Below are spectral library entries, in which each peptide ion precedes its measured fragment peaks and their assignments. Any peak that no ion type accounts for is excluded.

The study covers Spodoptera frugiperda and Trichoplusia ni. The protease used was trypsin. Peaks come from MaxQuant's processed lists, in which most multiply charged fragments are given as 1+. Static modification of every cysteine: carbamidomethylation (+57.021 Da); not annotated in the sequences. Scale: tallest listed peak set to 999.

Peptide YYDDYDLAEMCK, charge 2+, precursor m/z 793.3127
129.103 37 y1-18
130.087 26 y1-17
133.043 23 C(cam) immonium
136.076 999 Y immonium
147.113 43 y1
185.129 14 int. LA
201.087 23 int. AE
201.123 13 int. DL-28
229.118 17 int. DL
231.061 16 int. DD
251.103 28 int. YD-28
279.098 49 int. YD
289.133 22 y2-18
290.116 12 y2-17
292.078 32 int. MC
299.139 398 a2
307.143 159 y2
314.171 16 int. LAE
327.134 40 b2
392.182 15 int. YDL
394.125 76 int. YDD
429.197 21 int. DLAE
438.184 114 y3
442.162 22 b3
509.153 41 int. DDYD
549.215 30 y4-18
557.187 14 b4
567.227 64 y4
638.264 85 y5
751.349 63 y6
866.374 49 y7
1029.437 31 y8
1144.464 29 y9
1259.493 63 y10
1422.546 12 y11
ID confidence: high

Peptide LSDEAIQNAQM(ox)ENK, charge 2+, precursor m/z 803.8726
129.102 323 y1-18
130.086 124 y1-17
147.113 226 y1
173.129 234 a2
183.113 89 b2-18
201.123 245 b2
244.129 70 y2-17
261.156 369 y2
296.161 104 int. EAI-18
298.140 335 b3-18
314.098 104 int. SDE-18
314.144 105 int. QNA
314.172 80 int. EAI
316.113 819 int. DEA
316.150 345 b3
332.108 439 int. SDE
372.188 166 y3-18
390.199 130 y3
403.146 999 int. SDEA
417.198 119 a4
427.181 128 b4-18
429.195 110 int. DEAI
442.207 74 int. QNAQ
445.194 170 b4
473.236 235 y4-64
488.235 207 a5
498.216 203 b5-18
516.230 481 b5
537.233 364 y4
629.319 55 b6
647.280 60 y5-18
648.268 127 y5-17
665.291 176 y5
672.332 197 y6-64
736.329 274 y6
786.374 348 y7-64
833.342 82 y7-17
850.371 418 y7
914.432 295 y8-64
961.405 417 y8-17
978.430 370 y8
1027.517 294 y9-64
1091.513 275 y9
1098.554 160 y10-64
1162.553 140 y10
1227.592 44 y11-64
1291.597 47 y11
ID confidence: high

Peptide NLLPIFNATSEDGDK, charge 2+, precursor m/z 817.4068
120.081 262 F immonium
129.102 114 y1-18
130.086 58 y1-17
147.113 123 y1
173.092 17 int. AT
183.149 438 int. LP-28
186.087 25 int. NA
200.139 999 a2
211.110 42 b2-17
211.144 268 int. LP
228.134 738 b2
262.118 44 int. FN
319.161 121 y3
323.207 122 b3-18
324.188 118 b3-17
333.155 26 int. FNA
341.218 576 b3
358.211 82 int. PIF
434.188 93 y4
472.254 69 int. PIFN
543.292 81 int. PIFNA
545.221 21 y5-18
563.231 51 y5
632.247 36 y6-18
644.339 27 int. PIFNAT
650.261 173 y6
733.301 18 y7-18
751.307 174 y7
822.345 142 y8
936.386 184 y9
1066.439 37 y10-17
1083.457 407 y10
1196.535 56 y11
1275.585 43 y12-18
1276.576 57 y12-17
1293.595 794 y12
1406.680 32 y13
ID confidence: high

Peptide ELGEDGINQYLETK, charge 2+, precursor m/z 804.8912
129.102 999 y1-18
130.086 637 y1-17
136.076 559 Y immonium
147.113 987 y1
215.139 721 a2
225.123 291 b2-18
243.134 210 b2
248.160 275 y2
300.154 119 b3
359.192 211 y3-18
377.202 115 y3
490.287 195 y4
653.354 180 y5
895.450 297 y7
1065.558 148 y9
1180.583 133 y10
1232.581 123 b11
1366.641 102 y12
ID confidence: high

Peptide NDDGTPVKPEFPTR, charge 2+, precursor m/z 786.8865
120.081 28 F immonium
158.093 21 y1-17
169.133 113 int. PV-28
175.119 193 y1
197.129 104 int. PV
202.082 42 a2
212.068 15 b2-18
213.052 18 b2-17
228.171 22 int. VK
230.077 155 b2
274.103 24 int. DGT
325.223 135 int. PVK
327.094 25 b3-18
345.101 57 b3
356.193 39 y3-17
373.217 110 y3
402.125 50 b4
475.180 16 a5
485.160 41 b5-18
486.148 19 b5-17
503.174 49 b5
503.260 28 y4-17
520.288 203 y4
649.331 27 y5
729.361 45 y6-17
746.383 788 y6
874.478 317 y7
973.548 69 y8
1070.599 999 y9
1171.648 17 y10
1210.660 63 y11-18
1228.672 115 y11
1325.684 15 y12-18
1343.693 101 y12
ID confidence: high